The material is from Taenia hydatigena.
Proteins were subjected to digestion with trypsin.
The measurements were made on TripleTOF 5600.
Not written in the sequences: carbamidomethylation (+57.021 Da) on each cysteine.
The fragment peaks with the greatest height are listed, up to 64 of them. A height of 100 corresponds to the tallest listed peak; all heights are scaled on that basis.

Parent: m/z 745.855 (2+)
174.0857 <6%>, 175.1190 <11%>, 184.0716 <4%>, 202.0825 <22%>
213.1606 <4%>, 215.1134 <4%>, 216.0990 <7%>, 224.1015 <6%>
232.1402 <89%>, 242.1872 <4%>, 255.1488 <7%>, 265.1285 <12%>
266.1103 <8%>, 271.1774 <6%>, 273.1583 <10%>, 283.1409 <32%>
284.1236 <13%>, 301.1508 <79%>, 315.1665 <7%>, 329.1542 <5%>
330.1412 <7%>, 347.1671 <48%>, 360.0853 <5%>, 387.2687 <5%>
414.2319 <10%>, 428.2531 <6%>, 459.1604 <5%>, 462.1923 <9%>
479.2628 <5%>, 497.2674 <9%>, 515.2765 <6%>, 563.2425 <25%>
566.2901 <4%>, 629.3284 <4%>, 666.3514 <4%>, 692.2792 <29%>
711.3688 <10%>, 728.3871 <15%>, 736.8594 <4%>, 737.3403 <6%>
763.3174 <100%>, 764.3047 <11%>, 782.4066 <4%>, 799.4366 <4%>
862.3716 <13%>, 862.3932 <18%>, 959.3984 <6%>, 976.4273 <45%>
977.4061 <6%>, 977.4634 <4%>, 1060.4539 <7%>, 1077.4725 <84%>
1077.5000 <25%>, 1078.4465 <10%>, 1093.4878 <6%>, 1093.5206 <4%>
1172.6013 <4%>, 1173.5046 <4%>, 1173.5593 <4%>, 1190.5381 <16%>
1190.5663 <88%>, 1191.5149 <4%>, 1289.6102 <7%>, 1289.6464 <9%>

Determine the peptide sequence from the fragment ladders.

The precursor ion at m/z 745.855 carries charge 2+, so its neutral mass is 1489.695 Da.

The y-ion series, read from the C-terminus, with a start of 19.018 (water plus a proton):
y1 175.1190: +156.1012 = R
y2 232.1402: +57.0212 = G
y3 347.1671: +115.0269 = D
y4 462.1923: +115.0252 = D
y5 563.2425: +101.0502 = T
y6 692.2792: +129.0367 = E
y7 763.3174: +71.0382 = A
y8 862.3932: +99.0758 = V
y9 976.4273: +114.0341 = N
y10 1077.4725: +101.0452 = T
y11 1190.5663: +113.0938 = L/I
y12 1289.6464: +99.0801 = V
Remainder from the last y ion to MH+: 201.06 = a gap that may be N + S (this step gives no order)

The b ladder begins at 1.007 (a proton) and is read from the N-terminus:
b2 202.0825: +201.0752 = a gap that may be N + S (this step gives no order)
b3 301.1508: +99.0683 = V
b4 414.2319: +113.0811 = L/I
b5 515.2765: +101.0446 = T
b6 629.3284: +114.0519 = N
b7 728.3871: +99.0587 = V
b8 799.4366: +71.0495 = A

What the steps support is [201.0752 Da]VLTNVAETDDGR; they leave the rest open. L is written for L/I.

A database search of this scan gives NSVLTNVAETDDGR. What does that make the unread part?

201.0752 Da is NS, whose residues add up to 201.075.
Its calculated mass is 1489.701 Da, and the precursor gives 1489.695.

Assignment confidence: very high
Matched peaks:
763.3174	y7
232.1402	y2
1190.5663	y11
1077.4725	y10
301.1508	b3
347.1671	y3
976.4273	y9
283.1409	b3-H2O
692.2792	y6
563.2425	y5
202.0825	b2
862.3932	y8
728.3871	b7
284.1236	b3-NH3
175.1190	y1
273.1583	a3
711.3688	b7-NH3
414.2319	b4
497.2674	b5-H2O
1289.6464	y12
462.1923	y4
1060.4539	y10-NH3
216.0990	internal-TN
315.1665	internal-TNV
330.1412	y3-NH3
515.2765	b5
428.2531	internal-VLTN
737.3403	precursor-NH3^2+
959.3984	y9-NH3
174.0857	a2
329.1542	y3-H2O
1173.5593	y11-NH3
782.4066	b8-NH3
213.1606	internal-VL
215.1134	y2-NH3
736.8594	precursor-H2O^2+
799.4366	b8
184.0716	b2-H2O
629.3284	b6